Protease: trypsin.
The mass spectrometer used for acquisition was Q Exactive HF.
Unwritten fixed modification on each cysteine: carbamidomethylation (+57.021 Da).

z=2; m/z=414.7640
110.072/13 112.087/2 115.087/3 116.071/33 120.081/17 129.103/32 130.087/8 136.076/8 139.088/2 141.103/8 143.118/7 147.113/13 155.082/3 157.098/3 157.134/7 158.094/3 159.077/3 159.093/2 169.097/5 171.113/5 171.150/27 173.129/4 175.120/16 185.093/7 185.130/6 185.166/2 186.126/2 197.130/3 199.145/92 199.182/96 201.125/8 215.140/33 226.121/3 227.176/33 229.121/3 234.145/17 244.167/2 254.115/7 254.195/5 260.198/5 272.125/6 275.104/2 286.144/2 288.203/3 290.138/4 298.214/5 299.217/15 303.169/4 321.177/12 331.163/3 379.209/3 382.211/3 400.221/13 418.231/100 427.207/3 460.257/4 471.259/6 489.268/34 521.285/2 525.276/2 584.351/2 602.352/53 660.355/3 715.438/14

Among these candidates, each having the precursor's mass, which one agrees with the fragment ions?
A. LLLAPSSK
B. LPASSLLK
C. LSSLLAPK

Choice A (LLLAPSSK).

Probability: 0.99
Peak identities: y1-H2O+ = 129.103; y1-NH3+ = 130.087; int. AP-CO = 141.103; y1+ = 147.113; int. PS-CO = 157.098; int. LA-CO = 157.134; int. AP = 169.097; int. PS = 185.093; int. LA = 185.130; a2+ = 199.182; b2+ = 227.176; y2+ = 234.145; int. PSS-H2O = 254.115; int. PSS = 272.125; int. LLA = 298.214; y3-H2O+ = 303.169; y3+ = 321.177; y4-H2O+ = 400.221; y4+ = 418.231; y5-H2O+ = 471.259; y5+ = 489.268; y6+ = 602.352; y7+ = 715.438